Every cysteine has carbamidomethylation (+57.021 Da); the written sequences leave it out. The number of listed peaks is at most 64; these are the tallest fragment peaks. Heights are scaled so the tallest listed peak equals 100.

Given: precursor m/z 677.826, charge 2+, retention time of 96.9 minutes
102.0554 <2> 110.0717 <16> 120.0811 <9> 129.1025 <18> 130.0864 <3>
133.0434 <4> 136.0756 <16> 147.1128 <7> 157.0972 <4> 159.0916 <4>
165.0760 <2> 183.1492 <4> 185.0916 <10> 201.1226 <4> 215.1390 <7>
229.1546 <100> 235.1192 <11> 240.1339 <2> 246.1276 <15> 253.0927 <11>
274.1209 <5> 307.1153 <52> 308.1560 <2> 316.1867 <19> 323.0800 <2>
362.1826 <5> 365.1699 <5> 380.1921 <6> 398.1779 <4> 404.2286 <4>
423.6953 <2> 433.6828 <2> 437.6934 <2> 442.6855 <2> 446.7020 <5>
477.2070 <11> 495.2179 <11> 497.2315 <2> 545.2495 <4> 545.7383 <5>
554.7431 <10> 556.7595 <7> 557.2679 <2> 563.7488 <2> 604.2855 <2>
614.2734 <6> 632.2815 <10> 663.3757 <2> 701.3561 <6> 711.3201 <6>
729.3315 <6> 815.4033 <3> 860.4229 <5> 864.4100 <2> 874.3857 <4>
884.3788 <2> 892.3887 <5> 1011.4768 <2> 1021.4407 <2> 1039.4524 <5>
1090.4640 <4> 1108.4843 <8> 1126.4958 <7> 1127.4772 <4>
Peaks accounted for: 229.1546 y2+, 316.1867 y3+, 110.0717 imm. H, 136.0756 imm. Y, 495.2179 b4+, 477.2070 b4-H2O+, 253.0927 internal HD, 235.1192 internal PH, 185.0916 internal SP, 632.2815 internal PHYFS, 554.7431 b9-H2O++, 120.0811 imm. F, 1108.4843 b9-H2O+, 215.1390 a2+, 1126.4958 b9+, 556.7595 y9++, 729.3315 b6+, 711.3201 b6-H2O+, 380.1921 b3+, 365.1699 b6++, 446.7020 b7++, 892.3887 b7+, 1039.4524 b8+, 860.4229 y7+, 362.1826 b3-H2O+, 157.0972 internal SP-CO, 545.2495 internal PHYF, 874.3857 b7-H2O+, 102.0554 a1+, 563.7488 b9++, 1021.4407 b8-H2O+, 437.6934 b7-H2O++
Best match: ELHDPHYFSPI, almost certain
Modifications: none
Share of listed intensity explained: 65%
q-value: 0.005
Protein match: Clusterin (Clu, Q06890)
Taxon: Mus musculus
Precursor neutral mass: 1353.637 Da
Cleavage: one end was not made by the enzyme
Residues the ladder does not order: E1-L2, P5-H6, P10-I11

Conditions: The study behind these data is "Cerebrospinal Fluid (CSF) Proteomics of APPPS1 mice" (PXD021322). The sample is from Mus musculus. The study explores proteome changes in the cerebrospinal fluid of APPPS1 transgenic mice, a model of β-amyloidosis, across age and disease. The aim is to relate cerebrospinal fluid protein changes to disease-state microglia signatures. Conditions of this sample: material: cerebrospinal fluid; time: adult. Enzyme: trypsin. Fragment spectra were generated by HCD and measured on Q Exactive.